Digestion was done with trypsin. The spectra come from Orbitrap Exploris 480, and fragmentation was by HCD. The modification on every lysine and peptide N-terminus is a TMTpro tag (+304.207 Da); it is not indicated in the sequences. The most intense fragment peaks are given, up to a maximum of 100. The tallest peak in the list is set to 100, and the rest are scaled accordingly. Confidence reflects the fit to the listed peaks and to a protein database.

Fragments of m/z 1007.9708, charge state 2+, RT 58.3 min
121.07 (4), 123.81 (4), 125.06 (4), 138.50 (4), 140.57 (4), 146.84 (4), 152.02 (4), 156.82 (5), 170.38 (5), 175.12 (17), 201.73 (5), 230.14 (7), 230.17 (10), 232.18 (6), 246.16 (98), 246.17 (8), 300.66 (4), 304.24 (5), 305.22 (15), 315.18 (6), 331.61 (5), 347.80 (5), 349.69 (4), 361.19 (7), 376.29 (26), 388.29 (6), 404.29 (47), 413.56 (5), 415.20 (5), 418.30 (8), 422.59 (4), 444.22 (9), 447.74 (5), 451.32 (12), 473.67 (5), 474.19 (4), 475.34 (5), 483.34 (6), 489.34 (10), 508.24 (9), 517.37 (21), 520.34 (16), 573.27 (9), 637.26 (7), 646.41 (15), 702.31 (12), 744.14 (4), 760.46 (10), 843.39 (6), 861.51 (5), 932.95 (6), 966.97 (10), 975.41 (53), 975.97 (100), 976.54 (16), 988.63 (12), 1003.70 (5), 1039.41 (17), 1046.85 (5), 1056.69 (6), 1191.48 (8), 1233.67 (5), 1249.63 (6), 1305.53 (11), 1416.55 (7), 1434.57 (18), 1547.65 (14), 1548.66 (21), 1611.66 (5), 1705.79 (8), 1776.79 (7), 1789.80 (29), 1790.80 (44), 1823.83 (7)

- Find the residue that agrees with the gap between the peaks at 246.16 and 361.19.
  Peak-to-peak difference 115.03; matches aspartate (D), residue mass 115.03.

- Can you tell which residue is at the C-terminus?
  Arginine, R.

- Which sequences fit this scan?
  * VIENTDGSEEEM(ox)DAR	very high

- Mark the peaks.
  - y1 +R, 175.12
- y2 +A, 246.16
- y3 +D, 361.19
- y5 +EM(ox), 637.26
- y9, 1039.41
- y14, 1611.66
- b1 +V, 404.29
- b2 +I, 517.37
- b3 +E, 646.41
- b4 +N, 760.46
- b5 +T, 861.51
- b6 +D, 976.54
- b9 +GSE, 1249.63
- y4-CH4SO, 444.22
- y5-CH4SO, 573.27
- y6-CH4SO, 702.31
- y9-CH4SO, 975.41
- y11-CH4SO, 1191.48
- y12-CH4SO, 1305.53
- y13-CH4SO, 1434.57
- y14-CH4SO, 1547.65
- b13-CH4SO, 1705.79
- a1, 376.29
- precursor-CH4SO²⁺, 975.97
- tag ion, 305.22
- y14-CH4SO 13C, 1548.66

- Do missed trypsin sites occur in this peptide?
  Zero.

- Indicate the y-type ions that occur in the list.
  y1, y2, y3, y5, y9 and y14.

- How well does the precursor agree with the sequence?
  Calculation gives m/z 1007.9634, hence an error of +7.4 ppm.